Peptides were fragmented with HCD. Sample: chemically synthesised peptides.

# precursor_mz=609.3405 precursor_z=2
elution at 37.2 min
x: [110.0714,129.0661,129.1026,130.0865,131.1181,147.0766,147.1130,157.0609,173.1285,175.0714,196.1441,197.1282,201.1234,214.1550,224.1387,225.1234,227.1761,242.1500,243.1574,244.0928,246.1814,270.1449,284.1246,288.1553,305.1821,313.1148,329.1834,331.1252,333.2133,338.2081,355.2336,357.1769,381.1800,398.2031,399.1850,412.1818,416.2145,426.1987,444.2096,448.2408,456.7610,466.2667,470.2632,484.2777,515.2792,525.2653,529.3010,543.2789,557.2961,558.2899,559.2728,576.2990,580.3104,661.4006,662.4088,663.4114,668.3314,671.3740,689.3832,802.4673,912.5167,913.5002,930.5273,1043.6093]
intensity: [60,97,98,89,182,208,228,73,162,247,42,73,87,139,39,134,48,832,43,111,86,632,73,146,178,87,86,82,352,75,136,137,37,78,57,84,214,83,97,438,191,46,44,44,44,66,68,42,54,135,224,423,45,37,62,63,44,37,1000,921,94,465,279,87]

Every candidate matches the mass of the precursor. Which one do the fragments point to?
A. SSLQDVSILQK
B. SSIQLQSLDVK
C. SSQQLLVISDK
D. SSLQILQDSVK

D. Number of matched b and y ions: 7 for A, 10 for B, 3 for C and 13 for D.

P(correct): 99%
Ion assignments: 147.11 y1, 246.18 y2, 333.21 y3, 448.24 y4, 576.30 y5, 689.38 y6, 802.47 y7, 930.53 y8, 1043.61 y9, 175.07 b2, 288.16 b3, 416.21 b4, 529.30 b5, 129.10 y1-H2O, 130.09 y1-NH3, 558.29 y5-H2O, 559.27 y5-NH3, 671.37 y6-H2O, 912.52 y8-H2O, 913.50 y8-NH3, 456.76 y8-H2O(2+), 157.06 b2-H2O, 270.14 b3-H2O, 398.20 b4-H2O, 399.19 b4-NH3, 147.08 a2, 173.13 int SL-CO, 201.12 int SL, 214.16 int LQ-CO, 227.18 int IL, 242.15 int LQ, 244.09 int QD, 313.11 int QDS-H2O, 329.18 int SLQ, 331.13 int QDS, 355.23 int LQI, 357.18 int LQD, 444.21 int LQDS, 470.26 int ILQD